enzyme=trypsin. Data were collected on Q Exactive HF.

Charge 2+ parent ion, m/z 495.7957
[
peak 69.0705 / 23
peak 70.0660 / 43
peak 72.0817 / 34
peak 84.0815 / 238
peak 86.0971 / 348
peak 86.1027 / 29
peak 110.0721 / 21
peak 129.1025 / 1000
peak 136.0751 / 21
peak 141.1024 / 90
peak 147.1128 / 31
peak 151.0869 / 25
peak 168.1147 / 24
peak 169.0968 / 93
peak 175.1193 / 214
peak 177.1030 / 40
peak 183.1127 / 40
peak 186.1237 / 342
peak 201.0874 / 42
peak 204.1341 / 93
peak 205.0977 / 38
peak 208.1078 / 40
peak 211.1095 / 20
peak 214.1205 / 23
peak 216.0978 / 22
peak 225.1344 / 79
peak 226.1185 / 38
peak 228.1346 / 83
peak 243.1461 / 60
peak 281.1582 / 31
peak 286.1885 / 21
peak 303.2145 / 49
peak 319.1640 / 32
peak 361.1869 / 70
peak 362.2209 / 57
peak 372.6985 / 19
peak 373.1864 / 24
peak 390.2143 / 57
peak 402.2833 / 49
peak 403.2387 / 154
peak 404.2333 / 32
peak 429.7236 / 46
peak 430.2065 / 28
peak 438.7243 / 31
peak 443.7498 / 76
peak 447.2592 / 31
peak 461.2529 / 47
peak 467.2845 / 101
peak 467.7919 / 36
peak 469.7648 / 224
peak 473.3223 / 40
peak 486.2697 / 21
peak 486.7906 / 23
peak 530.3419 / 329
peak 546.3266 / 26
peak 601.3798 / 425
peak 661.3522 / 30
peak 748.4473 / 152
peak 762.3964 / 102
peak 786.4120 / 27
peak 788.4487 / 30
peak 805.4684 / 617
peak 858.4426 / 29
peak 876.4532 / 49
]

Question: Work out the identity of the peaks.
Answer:
175.1193  y1+ +R
303.2145  y2+ +K
402.2833  y3+ +V
473.3223  y4+ +A
530.3419  y5+ +G
601.3798  y6+ +A
748.4473  y7+ +F
805.4684  y8+ +G
403.2387  y8++
467.2845  y9++ +K
186.1237  b2+ +GK
243.1461  b3+ +G
390.2143  b4+ +F
461.2529  b5+ +A
286.1885  y2-NH3+
788.4487  y8-NH3+
168.1147  b2-H2O+
169.0968  b2-NH3+
225.1344  b3-H2O+
226.1185  b3-NH3+
373.1864  b4-NH3+
362.2209  a4+
486.7906  parent-H2O++
177.1030  GF-CO internal
205.0977  GF internal
228.1346  GAV internal
404.2333  KGFA internal
72.0817  Imm-V
84.0815  Imm-K-NH3

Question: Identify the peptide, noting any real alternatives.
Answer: GKGFAGAVKR, probability 99%

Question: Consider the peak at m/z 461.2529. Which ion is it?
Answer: The ion b5+ gives the peak at m/z 461.2529; it corresponds to the first 5 residues (GKGFA), charge 1+.

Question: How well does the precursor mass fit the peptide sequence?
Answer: Error -0.2 ppm vs. calculated m/z 495.7958.

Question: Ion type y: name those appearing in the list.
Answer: y1, y2, y3, y4, y5, y6, y7, y8 and y9.

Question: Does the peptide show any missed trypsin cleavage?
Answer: Count: 2. Location: after K2 and K9.